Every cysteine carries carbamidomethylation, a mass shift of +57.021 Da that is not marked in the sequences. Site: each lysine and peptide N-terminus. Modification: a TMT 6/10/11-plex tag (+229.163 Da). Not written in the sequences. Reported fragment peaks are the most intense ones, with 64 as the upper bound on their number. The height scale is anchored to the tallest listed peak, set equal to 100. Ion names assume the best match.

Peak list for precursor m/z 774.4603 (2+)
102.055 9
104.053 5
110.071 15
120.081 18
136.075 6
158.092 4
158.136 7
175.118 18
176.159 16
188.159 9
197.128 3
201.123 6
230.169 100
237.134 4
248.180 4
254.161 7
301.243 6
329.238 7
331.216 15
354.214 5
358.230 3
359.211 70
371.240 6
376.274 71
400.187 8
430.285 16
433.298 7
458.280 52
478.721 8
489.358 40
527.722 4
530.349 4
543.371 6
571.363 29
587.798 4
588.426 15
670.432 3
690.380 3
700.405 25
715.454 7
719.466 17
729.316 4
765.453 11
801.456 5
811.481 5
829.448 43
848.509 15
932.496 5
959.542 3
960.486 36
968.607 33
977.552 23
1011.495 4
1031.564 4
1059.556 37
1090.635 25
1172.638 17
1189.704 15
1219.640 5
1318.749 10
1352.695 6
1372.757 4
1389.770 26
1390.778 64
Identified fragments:
cleaved tag: 230.169
y(1)+: 376.274
b(1)+: 359.211
b(2)+: 458.280
b(5)+: 829.448
y(2)+: 489.358
b(7)+: 1059.556
b(6)+: 960.486
b(3)+: 571.363
y(7)+: 1090.635
b(4)+: 700.405
y(6)+: 977.552
b(8)+: 1172.638
y(4)+: 719.466
a(2)+: 430.285
y(5)+: 848.509
a(1)+: 331.216
y(3)+: 588.426
y(8)+: 1189.704
prec-H2O++: 765.453
imm(E): 102.055
a(3)+: 543.371
imm(M): 104.053
a(5)+: 801.456
a(6)+: 932.496
a(7)+: 1031.564
y(6)-H2O+: 959.542
Candidate: EVIEEMVLK (99%)
Mods: only the fixed ones
Molecular formula: C64[13C]8H124N12[15N]2O20S
Share of listed intensity explained: 67%
Backbone bonds with an ion: 8 of 8
Species: Nematostella vectensis
Measured neutral mass: 1546.906 Da

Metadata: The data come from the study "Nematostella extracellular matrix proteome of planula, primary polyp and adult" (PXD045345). Biological source: Nematostella vectensis. Recorded for this sample: material: decellularized mesoglea (extracellular matrix). Digest: trypsin. The data come from Q Exactive.